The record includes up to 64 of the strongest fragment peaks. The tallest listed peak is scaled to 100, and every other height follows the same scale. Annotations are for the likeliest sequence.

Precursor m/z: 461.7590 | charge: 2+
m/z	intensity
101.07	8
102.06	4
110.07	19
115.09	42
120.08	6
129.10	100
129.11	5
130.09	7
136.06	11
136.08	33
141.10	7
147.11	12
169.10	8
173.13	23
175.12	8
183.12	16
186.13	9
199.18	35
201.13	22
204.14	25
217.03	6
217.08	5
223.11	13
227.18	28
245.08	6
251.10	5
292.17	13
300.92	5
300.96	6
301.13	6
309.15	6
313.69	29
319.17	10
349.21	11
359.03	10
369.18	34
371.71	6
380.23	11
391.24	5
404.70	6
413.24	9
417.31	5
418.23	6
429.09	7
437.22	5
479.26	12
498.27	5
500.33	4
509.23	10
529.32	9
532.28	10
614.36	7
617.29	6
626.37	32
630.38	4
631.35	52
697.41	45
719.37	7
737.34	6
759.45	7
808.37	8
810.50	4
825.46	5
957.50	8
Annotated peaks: y1-H2O+ at 129.10 | y1-NH3+ at 130.09 | Y immonium at 136.08 | y1+ at 147.11 | y2-H2O+ at 186.13 | y2+ at 204.14 | b2+ at 292.17 | y3+ at 319.17 | y7-NH3++ at 371.71 | y7++ at 380.23 | b3+ at 391.24 | y4+ at 418.23 | y5+ at 532.28 | y6+ at 631.35 | y7+ at 759.45
Call: YKVNVDGK (prob. 99%)
PTMs: none | Mass error: +12.4 ppm | Share of listed intensity explained: 34% | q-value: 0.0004 | Residues whose order the peaks leave open: none

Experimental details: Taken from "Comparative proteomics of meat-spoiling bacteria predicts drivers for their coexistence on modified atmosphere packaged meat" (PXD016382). Experimental condition: material: bacterial cells; medium: meat simulation medium; time: exponential growth phase. Digestion: trypsin. Setup: Q Exactive HF-X, HCD.